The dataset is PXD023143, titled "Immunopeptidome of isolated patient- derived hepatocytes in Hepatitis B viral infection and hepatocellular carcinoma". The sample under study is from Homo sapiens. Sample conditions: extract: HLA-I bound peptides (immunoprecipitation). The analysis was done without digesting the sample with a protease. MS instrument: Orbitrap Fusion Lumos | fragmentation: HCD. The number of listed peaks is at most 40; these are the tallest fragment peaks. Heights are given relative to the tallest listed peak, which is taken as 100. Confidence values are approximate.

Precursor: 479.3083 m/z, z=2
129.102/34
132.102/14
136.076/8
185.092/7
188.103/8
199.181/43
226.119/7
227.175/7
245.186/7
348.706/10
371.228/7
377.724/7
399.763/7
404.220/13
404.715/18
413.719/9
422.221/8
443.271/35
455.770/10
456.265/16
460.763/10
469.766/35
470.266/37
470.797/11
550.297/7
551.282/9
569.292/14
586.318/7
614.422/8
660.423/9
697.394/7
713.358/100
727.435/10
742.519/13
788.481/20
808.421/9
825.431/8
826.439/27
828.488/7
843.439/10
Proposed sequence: NTKIKQLL
ID confidence: highly likely
Formula: C43H80N12O12
Theoretical neutral mass: 956.6019 Da
Precursor mass error: +0.2 ppm
Share of listed intensity explained: 12%
Backbone bonds with an ion: 4 of 7
From protein: GRIP and coiled-coil domain-containing protein 2 (GCC2, Q8IWJ2)
Position in protein: 1218-1225
Protein's organism: Homo sapiens
Stretches of unproven order: N1-T2, I4-Q6
Labelled peaks: y1 = 132.102, a2 = 188.103, y2-H2O = 227.175, y2 = 245.186, b6-NH3^2+ = 348.706, p-NH3^2+ = 470.797, y5 = 614.422, y6 = 742.519